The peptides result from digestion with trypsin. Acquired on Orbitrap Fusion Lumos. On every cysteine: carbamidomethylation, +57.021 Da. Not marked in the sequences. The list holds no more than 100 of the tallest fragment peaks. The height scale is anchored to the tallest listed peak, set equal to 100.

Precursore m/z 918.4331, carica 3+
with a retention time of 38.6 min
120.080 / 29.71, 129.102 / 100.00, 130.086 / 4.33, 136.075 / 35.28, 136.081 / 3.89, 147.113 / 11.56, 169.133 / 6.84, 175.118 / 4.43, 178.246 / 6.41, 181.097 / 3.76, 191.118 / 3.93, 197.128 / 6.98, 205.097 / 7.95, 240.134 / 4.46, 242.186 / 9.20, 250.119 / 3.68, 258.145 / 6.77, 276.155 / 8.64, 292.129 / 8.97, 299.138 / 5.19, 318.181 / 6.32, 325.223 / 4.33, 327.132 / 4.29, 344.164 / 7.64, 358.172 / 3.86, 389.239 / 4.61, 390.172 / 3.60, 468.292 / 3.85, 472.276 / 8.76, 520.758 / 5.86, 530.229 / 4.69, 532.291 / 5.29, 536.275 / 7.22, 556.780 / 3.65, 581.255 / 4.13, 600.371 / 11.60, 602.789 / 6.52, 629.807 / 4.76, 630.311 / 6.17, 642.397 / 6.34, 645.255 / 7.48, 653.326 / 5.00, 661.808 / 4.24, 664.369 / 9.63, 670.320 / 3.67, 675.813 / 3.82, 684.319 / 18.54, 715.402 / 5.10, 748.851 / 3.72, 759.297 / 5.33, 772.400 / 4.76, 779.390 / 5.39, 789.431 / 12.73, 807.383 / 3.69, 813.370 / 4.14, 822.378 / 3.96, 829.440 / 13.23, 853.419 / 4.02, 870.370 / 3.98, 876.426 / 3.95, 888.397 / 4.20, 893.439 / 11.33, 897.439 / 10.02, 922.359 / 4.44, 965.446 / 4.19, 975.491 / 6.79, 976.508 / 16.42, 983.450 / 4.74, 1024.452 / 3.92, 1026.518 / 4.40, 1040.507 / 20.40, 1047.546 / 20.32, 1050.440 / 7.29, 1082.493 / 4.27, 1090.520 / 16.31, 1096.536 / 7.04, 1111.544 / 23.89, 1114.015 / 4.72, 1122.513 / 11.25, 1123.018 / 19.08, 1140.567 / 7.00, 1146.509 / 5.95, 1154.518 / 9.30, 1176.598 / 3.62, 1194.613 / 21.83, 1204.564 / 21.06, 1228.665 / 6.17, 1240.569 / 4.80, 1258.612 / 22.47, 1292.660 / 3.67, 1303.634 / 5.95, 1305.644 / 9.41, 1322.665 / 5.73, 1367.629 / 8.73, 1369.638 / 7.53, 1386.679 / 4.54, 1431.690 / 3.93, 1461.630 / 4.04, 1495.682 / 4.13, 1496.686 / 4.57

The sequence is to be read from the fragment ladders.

Since the precursor at m/z 918.4331 has charge 3+, its neutral mass is 2752.277 Da.

y ladder from the C-terminus, baseline water + proton = 19.018:
y1 147.113: +128.095 = K
y2 276.155: +129.042 = E
y3 389.239: +113.084 = L/I
y4 536.275: +147.036 = M(+15.99)
y5 664.369: +128.094 = K
y6 779.390: +115.021 = D
y7 893.439: +114.049 = N
y8 1040.507: +147.068 = F
y9 1111.544: +71.037 = A
y10 1258.612: +147.068 = F
y11 1386.679: +128.067 = Q
The last y ion falls 1366.61 short of MH+, which corresponds to a stretch that the mass alone does not identify

b-ion ladder, read starting at the N-terminus, from a single proton (1.007):
b2 205.097: +204.090 = a gap (could be F + G, in either order)
b3 318.181: +113.084 = L/I
b(n) 642.397: +324.216 = a stretch that the mass alone does not identify
b(n) 789.431: +147.034 = M(+15.99)
b(n) 975.491: +186.060 = a gap (could be W, or A + D, or E + G, in either order)
b(n) 1090.520: +115.029 = D
b(n) 1204.564: +114.044 = N
b(n) 1367.629: +163.065 = Y
b(n) 1495.682: +128.053 = Q

Together the steps give <gap 204.090>L<gap 324.216>M[+15.9949]<gap 186.060>DNYQFAFNDKM[+15.9949]LEK, with each open stretch written as its mass. L = Leu or Ile.

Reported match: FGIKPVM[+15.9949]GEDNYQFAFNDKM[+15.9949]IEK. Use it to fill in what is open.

FG accounts for the 204.090 gap (calc. 204.090).
KPV accounts for the 324.216 gap (calc. 324.216).
GE accounts for the 186.060 gap (calc. 186.064).
Total: 2752.288 Da calculated, 2752.277 Da from the precursor.

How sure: 0.99
Fragment matches:
| m/z | ion |
|---|---|
| 147.113 | y(1) |
| 276.155 | y(2) |
| 389.239 | y(3) |
| 536.275 | y(4) |
| 664.369 | y(5) |
| 779.390 | y(6) |
| 893.439 | y(7) |
| 1040.507 | y(8) |
| 520.758 | y(8)^2+ |
| 1111.544 | y(9) |
| 1258.612 | y(10) |
| 629.807 | y(10)^2+ |
| 1386.679 | y(11) |
| 1154.518 | y(19)^2+ |
| 205.097 | b(2) |
| 318.181 | b(3) |
| 642.397 | b(6) |
| 789.431 | b(7) |
| 975.491 | b(9) |
| 1090.520 | b(10) |
| 1204.564 | b(11) |
| 602.789 | b(11)^2+ |
| 1367.629 | b(12) |
| 684.319 | b(12)^2+ |
| 1495.682 | b(13) |
| 129.102 | y(1)-H2O |
| 130.086 | y(1)-NH3 |
| 258.145 | y(2)-H2O |
| 472.276 | y(4)-CH4SO |
| 600.371 | y(5)-CH4SO |
| 715.402 | y(6)-CH4SO |
| 829.440 | y(7)-CH4SO |
| 976.508 | y(8)-CH4SO |
| 1047.546 | y(9)-CH4SO |
| 1194.613 | y(10)-CH4SO |
| 1322.665 | y(11)-CH4SO |
| 1369.638 | y(11)-NH3 |
| 1122.513 | y(19)-CH4SO^2+ |
| 772.400 | b(7)-NH3 |
| 1026.518 | b(10)-CH4SO |
| 1140.567 | b(11)-CH4SO |
| 1303.634 | b(12)-CH4SO |
| 1431.690 | b(13)-CH4SO |
| 813.370 | b(14)-NH3^2+ |
| 169.133 | int(PV-CO) |
| 197.128 | int(PV) |
| 242.186 | int(IK) |
| 292.129 | int(YQ) |
| 325.223 | int(KPV) |
| 344.164 | int(PVM[+15.9949]) |
| 358.172 | int(NDK) |
| 390.172 | int(M[+15.9949]IE) |
| 530.229 | int(PVM[+15.9949]GE) |
| 645.255 | int(PVM[+15.9949]GED) |
| 120.080 | Imm-F |
| 136.075 | Imm-Y |
| 630.311 | y(10)^2+ isotope |
| 1123.018 | y(19)-CH4SO^2+ isotope |
| 1496.686 | b(13) isotope |